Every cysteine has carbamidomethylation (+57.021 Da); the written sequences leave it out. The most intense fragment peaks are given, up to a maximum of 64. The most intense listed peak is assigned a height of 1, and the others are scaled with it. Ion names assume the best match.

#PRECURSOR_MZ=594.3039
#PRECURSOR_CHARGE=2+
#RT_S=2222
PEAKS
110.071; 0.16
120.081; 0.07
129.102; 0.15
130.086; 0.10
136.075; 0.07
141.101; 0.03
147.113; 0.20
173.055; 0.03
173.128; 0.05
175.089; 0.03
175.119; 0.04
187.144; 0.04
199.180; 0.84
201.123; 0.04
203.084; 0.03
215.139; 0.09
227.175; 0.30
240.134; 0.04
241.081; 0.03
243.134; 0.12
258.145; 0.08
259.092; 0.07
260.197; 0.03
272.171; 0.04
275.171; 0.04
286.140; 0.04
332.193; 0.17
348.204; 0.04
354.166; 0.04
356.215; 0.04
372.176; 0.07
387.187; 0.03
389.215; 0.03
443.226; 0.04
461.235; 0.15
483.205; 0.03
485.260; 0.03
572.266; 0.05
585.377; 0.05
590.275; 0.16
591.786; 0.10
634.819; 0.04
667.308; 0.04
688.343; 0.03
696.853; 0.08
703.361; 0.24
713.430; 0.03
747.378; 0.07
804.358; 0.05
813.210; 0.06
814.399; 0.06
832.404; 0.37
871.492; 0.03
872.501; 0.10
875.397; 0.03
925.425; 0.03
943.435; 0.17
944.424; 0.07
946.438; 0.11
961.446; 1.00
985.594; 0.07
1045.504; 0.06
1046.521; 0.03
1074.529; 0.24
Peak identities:
ion	m/z
y1 +R	175.119
y5	703.361
y6 +E	832.404
y7 +E	961.446
y8 +L	1074.529
b2 +LL	227.175
b3 +E	356.215
b4 +E	485.260
b7^2+ +ERD	443.226
y6-18	814.399
y7-18	943.435
y7-17	944.424
a2	199.180
Sequence: LLEEERDQR
Assignment confidence: fairly high
Elemental formula: C48H82N16O19 | Error: -0.8 ppm | Order not shown by the fragments: E5-D7

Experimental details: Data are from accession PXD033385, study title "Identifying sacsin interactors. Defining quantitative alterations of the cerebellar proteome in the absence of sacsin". The study's record names Homo sapiens and Mus musculus. Experimental condition: strain: C57BL/6; material: cerebellum; genotype: Sacs knockout; extract: whole tissue lysate (8 M urea); method: Orbitrap Exploris 480. The protein sample was treated with trypsin for digestion. The technique used to fragment the peptides was HCD.